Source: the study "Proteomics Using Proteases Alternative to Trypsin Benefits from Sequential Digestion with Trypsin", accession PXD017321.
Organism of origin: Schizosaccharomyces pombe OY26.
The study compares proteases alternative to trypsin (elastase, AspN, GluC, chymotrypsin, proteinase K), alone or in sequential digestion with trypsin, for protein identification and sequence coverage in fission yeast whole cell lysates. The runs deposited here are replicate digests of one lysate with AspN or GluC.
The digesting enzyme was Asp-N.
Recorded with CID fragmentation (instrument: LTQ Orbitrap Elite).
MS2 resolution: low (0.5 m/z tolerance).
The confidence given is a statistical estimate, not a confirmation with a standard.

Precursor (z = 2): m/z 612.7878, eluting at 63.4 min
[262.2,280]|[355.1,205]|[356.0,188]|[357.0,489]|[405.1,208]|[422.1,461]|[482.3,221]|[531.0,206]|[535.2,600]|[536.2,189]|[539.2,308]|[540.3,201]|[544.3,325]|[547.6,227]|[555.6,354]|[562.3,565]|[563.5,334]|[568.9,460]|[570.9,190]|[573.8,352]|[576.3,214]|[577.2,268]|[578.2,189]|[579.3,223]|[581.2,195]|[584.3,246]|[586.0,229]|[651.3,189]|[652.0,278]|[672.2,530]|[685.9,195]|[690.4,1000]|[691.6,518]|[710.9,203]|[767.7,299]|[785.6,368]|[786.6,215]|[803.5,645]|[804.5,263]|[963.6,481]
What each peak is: 262.2 -> y2+ +NE | 422.1 -> y3+ +C(+57.02) | 535.2 -> y4+ +L | 562.3 -> b4+ | 690.4 -> b5+ +Q | 803.5 -> b6+ +L | 963.6 -> b7+ +C(+57.02) | 482.3 -> b7++ | 405.1 -> y3-NH3+ | 536.2 -> y4+ isotope | 804.5 -> b6+ isotope
Potential peptides: {"ERYLQLC(+57.02)NE": "99%"}
Calculated monoisotopic mass: 1223.5605 Da
Bonds covered: 4 of 8
Protein match: 2-oxoglutarate dehydrogenase, mitochondrial (kgd1, O74378)
Position in protein: 788-796
Organism: Schizosaccharomyces pombe
Precursor neutral mass: 1223.561 Da
Stretches of unproven order: E1-L4, N8-E9